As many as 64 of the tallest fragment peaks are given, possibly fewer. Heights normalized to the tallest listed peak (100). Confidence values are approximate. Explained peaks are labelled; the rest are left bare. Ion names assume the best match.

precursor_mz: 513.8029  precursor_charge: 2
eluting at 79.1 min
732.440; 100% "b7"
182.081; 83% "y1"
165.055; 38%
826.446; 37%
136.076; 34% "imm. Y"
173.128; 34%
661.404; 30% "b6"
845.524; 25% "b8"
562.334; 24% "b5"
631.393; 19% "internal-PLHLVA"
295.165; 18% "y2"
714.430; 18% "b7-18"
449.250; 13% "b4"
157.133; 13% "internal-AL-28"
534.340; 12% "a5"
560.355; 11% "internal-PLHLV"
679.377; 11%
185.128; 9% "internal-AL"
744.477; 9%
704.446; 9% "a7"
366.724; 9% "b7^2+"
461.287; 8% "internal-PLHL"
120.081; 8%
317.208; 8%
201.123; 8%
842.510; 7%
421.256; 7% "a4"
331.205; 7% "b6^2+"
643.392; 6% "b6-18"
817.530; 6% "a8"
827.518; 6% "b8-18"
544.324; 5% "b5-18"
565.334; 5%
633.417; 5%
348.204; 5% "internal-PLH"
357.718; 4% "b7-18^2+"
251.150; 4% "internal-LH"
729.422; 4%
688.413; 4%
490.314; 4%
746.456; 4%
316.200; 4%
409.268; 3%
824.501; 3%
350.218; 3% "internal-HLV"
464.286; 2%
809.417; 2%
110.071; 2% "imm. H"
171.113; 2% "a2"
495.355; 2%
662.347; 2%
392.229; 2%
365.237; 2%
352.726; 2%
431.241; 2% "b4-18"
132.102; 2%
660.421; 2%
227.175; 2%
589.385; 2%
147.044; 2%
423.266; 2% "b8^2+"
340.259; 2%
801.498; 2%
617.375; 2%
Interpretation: TPLHLVALY (confidence 0.99)
Mods: none; Intensity explained: 69%; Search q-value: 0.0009; From protein: Rabankyrin-5 (ANKFY1, Q9P2R3); Neutral mass: 1025.591 Da

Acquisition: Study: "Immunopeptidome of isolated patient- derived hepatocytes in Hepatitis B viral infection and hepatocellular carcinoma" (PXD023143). Species: Homo sapiens. Sample conditions: extract: HLA-I bound peptides (immunoprecipitation). Enzyme: none (no digestion step). Fragmentation: HCD; instrument: Orbitrap Fusion Lumos.